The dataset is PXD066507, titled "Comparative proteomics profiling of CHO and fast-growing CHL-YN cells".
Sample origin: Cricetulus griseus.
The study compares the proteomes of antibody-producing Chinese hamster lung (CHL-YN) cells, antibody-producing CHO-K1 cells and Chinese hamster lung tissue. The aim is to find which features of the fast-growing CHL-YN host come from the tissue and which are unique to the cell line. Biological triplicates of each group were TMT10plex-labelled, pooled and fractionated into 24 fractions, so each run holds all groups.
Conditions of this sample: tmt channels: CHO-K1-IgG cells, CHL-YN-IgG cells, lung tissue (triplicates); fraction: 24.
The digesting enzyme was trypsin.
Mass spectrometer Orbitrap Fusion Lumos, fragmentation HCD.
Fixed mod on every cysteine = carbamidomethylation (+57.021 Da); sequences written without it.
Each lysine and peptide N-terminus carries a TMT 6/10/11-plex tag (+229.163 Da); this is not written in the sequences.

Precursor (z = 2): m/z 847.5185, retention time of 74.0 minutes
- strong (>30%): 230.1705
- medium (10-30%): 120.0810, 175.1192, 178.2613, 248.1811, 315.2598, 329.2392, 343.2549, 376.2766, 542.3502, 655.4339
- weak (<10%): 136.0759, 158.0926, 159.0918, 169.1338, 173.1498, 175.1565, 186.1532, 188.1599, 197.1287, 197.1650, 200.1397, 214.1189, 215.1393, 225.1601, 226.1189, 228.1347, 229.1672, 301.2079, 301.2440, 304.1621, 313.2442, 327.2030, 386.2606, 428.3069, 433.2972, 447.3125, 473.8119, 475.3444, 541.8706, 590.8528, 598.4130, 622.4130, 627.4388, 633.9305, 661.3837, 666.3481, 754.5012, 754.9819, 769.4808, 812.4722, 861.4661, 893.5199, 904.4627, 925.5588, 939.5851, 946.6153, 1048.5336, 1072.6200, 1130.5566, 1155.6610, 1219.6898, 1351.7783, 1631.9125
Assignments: 376.2766 (y1 +K) | 475.3444 (y2 +V) | 622.4130 (y3 +F) | 769.4808 (y4 +F) | 939.5851 (y6 +GI) | 1155.6610 (y8 +SE) | 1351.7783 (y10 +PV) | 343.2549 (b1 +L) | 812.4722 (b6) | 925.5588 (b7 +I) | 1072.6200 (b8 +F) | 1219.6898 (b9 +F) | 315.2598 (a1) | 120.0810 (imm F) | 230.1705 (whole tag)
Putative peptide: LPVSEGIFFVK
Confidence in the match: very high
Alternatives: none found
Modified residues: only the fixed ones | Calculated monoisotopic mass: 1693.0220 Da | Observed mass: 1693.022 Da | Residues whose order the peaks leave open: P2-V3, S4-E5